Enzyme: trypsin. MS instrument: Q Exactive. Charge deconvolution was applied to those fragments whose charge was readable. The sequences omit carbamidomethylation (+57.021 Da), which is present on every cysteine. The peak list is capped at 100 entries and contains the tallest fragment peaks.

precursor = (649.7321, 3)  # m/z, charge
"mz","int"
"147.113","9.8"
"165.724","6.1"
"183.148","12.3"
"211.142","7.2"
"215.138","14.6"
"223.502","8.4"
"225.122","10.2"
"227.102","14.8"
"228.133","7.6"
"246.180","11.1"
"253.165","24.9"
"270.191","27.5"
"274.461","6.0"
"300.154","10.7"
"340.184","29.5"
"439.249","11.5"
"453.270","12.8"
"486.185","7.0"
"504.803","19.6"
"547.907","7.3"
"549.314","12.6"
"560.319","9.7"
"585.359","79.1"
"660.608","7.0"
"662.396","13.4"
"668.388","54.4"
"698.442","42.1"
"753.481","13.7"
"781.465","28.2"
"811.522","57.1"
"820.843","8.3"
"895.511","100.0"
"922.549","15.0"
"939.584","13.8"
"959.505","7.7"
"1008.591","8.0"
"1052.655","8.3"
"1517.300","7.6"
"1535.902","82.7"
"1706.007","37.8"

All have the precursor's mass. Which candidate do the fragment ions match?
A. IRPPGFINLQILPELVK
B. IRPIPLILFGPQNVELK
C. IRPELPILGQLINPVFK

A, which is IRPPGFINLQILPELVK.

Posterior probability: 0.99
Annotated peaks: 895.51: b8, 585.36: y5, 811.52: y7, 668.39: b6, 698.44: y6, 340.18: int LPE, 781.47: b7, 270.19: b2, 253.17: b2-NH3, 504.80: b9^2+, 922.55: y8-NH3, 227.10: int PE, 939.58: y8, 453.27: int ILPE, 183.15: int LP-CO, 439.25: b8-H2O^2+, 246.18: y2, 147.11: y1, 560.32: b10-NH3^2+, 1052.66: y9, 1008.59: b9, 228.13: int IN, 211.14: int LP